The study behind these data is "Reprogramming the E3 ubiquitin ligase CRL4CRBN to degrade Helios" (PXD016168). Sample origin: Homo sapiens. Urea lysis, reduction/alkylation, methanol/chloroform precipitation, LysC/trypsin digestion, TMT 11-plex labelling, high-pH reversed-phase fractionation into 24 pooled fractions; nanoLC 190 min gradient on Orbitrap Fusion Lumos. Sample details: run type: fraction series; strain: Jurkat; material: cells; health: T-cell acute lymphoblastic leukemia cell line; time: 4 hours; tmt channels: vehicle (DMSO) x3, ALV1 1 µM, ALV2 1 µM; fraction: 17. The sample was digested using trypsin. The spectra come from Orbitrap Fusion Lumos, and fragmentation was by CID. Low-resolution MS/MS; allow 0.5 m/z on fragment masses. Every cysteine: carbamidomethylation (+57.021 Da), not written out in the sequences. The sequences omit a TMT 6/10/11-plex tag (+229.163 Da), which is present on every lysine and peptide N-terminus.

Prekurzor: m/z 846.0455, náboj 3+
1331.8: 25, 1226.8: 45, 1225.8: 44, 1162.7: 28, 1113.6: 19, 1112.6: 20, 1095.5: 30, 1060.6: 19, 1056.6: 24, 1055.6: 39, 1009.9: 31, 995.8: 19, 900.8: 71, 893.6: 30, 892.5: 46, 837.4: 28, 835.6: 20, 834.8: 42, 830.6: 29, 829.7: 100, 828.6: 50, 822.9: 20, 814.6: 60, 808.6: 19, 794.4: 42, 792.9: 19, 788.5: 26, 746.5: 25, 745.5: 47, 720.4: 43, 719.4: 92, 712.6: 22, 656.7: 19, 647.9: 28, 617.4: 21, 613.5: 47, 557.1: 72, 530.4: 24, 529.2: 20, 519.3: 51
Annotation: y4 = 519.3 | b3 = 617.4 | y10(2+) or b9(2+) = 656.7 | b10-H2O(2+) or y11(2+) = 712.6 | b4 = 745.5 | b4 M+1 = 746.5 | y13(2+) = 822.9 | b5 = 892.5 | b5 M+1 = 893.6 | b13(2+) = 900.8 | y16(2+) or b14(2+) = 1009.9 | b6 = 1055.6 | b6 M+1 = 1056.6 | y8 = 1095.5 | b7 = 1112.6 | b8 = 1225.8
Candidates: {"CQVQFYGLSENDEW(+31.99)TQDR": "probable"}
Modifications: dioxidation on W14; Formula: C105[13C]4H159N28[15N]O39S; Intensity explained: 37%